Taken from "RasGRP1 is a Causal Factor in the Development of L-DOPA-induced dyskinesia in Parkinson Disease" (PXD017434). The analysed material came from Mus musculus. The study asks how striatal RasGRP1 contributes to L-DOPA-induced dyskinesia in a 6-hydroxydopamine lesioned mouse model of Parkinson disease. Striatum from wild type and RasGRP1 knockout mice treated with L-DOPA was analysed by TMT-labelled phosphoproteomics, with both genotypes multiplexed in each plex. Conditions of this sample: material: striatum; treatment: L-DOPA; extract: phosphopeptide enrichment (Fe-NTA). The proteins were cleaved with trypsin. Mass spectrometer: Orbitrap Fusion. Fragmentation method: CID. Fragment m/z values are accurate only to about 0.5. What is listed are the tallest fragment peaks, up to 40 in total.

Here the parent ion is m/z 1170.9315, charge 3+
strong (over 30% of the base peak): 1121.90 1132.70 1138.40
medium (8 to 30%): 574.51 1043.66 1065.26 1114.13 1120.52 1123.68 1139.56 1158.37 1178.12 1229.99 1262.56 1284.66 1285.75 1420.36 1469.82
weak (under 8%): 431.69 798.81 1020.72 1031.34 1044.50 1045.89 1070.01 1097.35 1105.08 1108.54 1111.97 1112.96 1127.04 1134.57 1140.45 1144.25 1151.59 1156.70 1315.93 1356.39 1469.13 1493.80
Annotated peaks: 1114.13 [y15++]; 1178.12 [y16++ +Q]; 574.51 [b3+ +(tmt)-TQD]; 1043.66 [b8+]; 1156.70 [b9+ +I]; 1284.66 [b10+ +Q]; 1045.89 [b17++]; 1065.26 [y15-H3PO4++]; 1105.08 [y15-H2O++]; 1420.36 [y22-H3PO4++]; 1138.40 [precursor-H3PO4+++]; 1044.50 [b8+ iso1]; 1285.75 [b10+ iso1]
Best match: (tmt)-TQDGVALEIQPLNS(ph)QEGLDSEDK(tmt)EK(tmt) (uncertain); (tmt)-TQDGVALEIQPLNSQEGLDS(ph)EDK(tmt)EK(tmt) (uncertain)
Organism: Mus musculus | Measured neutral mass: 3509.773 Da